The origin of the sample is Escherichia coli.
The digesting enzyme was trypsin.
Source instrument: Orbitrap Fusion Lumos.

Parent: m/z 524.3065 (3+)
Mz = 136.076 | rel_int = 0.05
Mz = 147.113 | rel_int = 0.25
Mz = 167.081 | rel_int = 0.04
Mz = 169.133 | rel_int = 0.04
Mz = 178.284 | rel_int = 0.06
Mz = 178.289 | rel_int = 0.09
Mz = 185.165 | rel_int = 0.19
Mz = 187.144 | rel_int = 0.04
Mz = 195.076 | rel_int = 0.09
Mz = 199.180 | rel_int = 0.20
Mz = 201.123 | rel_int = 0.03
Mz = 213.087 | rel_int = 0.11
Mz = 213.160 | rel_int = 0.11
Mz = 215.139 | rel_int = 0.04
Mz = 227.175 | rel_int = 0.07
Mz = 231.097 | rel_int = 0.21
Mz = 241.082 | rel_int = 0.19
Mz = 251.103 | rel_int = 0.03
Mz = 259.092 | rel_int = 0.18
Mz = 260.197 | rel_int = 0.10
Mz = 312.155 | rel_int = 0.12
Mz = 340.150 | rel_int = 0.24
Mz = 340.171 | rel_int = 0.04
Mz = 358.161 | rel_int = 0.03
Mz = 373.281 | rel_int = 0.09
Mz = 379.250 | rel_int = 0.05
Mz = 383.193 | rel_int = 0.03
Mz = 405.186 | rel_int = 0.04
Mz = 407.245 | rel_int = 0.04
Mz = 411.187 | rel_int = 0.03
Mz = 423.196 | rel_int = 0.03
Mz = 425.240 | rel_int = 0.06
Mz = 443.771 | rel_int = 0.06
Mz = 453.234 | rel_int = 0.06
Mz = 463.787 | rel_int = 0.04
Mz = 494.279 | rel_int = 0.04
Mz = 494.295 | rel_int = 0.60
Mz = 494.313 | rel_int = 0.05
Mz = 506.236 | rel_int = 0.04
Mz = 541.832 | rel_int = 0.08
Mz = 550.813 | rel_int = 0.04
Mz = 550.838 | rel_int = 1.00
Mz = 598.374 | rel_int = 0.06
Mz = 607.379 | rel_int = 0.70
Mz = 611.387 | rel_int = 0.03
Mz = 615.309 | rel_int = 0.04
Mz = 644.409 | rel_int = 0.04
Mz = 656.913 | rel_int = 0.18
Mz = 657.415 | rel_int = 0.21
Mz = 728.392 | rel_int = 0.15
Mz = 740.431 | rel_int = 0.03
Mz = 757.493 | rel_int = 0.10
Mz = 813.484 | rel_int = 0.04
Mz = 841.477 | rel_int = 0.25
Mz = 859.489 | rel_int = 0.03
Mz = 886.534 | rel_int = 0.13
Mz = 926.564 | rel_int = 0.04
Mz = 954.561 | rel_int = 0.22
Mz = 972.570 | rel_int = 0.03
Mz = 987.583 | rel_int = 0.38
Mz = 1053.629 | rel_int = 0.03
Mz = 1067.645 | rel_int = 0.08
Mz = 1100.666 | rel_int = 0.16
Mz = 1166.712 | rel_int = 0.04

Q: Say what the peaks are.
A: 147.113 -> y1, 260.197 -> y2, 373.281 -> y3, 187.144 -> y3(2+), 644.409 -> y5, 757.493 -> y6, 379.250 -> y6(2+), 886.534 -> y7, 443.771 -> y7(2+), 987.583 -> y8, 494.295 -> y8(2+), 1100.666 -> y9, 550.838 -> y9(2+), 607.379 -> y10(2+), 656.913 -> y11(2+), 259.092 -> b2, 358.161 -> b3, 541.832 -> y9-18(2+), 598.374 -> y10-18(2+), 241.082 -> b2-18, 340.150 -> b3-18, 453.234 -> b4-18, 231.097 -> a2, 185.165 -> int. VL-28, 199.180 -> int. LL-28, 213.160 -> int. VL, 215.139 -> int. LT, 227.175 -> int. LL, 657.415 -> y11(2+) iso1

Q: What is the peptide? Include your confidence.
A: EEVLLTEIRDLLK (almost certain, 99%)

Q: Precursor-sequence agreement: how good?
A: Since the calculated m/z is 524.3065, the error works out to -0.1 ppm.

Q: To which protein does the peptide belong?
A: Large-conductance mechanosensitive channel (mscL, P0A743), residues 118 to 130.

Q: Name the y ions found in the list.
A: y1, y2, y3, y5, y6, y7, y8, y9, y10 and y11.